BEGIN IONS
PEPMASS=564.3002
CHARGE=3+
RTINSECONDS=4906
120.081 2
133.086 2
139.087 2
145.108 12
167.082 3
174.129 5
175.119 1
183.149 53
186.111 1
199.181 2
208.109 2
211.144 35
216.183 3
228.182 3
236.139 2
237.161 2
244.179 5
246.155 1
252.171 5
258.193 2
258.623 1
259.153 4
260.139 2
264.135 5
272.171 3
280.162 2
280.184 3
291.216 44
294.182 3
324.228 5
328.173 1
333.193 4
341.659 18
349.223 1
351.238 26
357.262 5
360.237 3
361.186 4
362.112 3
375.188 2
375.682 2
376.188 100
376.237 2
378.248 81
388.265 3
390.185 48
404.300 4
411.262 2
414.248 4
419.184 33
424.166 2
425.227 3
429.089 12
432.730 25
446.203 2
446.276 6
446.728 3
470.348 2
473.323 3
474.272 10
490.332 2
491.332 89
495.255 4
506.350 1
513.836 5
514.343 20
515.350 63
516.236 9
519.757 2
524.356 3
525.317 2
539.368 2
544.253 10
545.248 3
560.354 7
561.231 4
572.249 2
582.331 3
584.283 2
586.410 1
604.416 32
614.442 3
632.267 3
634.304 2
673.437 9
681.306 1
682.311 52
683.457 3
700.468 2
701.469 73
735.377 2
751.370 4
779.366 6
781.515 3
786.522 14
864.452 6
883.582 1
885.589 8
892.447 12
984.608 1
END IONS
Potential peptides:
1. (+144.10)-NC(+57.02)PPS(+79.97)PLPLISK(+144.10): high, 99%
Formula: C67[13C]6H124N17[15N]2O22PS | Calculated monoisotopic mass: 1689.8769 Da | Error: +1.1 ppm | Bonds covered: 8 of 11 | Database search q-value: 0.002 | Source protein: MAP7 domain-containing protein 3 (MAP7D3, Q8IWC1)
Assigned peaks: 145.11 tag ion | 183.15 int PL-CO | 211.14 int PL | 259.15 b1 | 291.22 y1 | 324.23 int LPL | 351.24 y5++ | 360.24 y2-H2O | 362.11 int PPS(+79.97) | 378.25 y2 | 411.26 int PLIS | 419.18 b2 | 473.32 y3-H2O | 491.33 y3 | 516.24 b3 | 572.25 int PPS(+79.97)PL | 586.41 y4-H2O | 604.42 y4 | 682.31 b5-H3PO4 | 683.46 y5-H2O | 701.47 y5 | 779.37 b6-H3PO4 | 892.45 b7-H3PO4

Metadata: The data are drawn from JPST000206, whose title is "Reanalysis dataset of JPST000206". The analysed material came from Homo sapiens. Quantitative phosphoproteomics comparing a metastatic clone of the colorectal cancer cell line HCT116 with its non-metastatic parent clone. Experimental condition: strain: HCT116; material: cells; extract: IMAC phosphopeptide enrichment; itraq mix: metastatic clone (116, 117) and non-metastatic parent clone (114, 115). For digestion, trypsin was used. The mass spectrometer was LTQ Orbitrap Velos.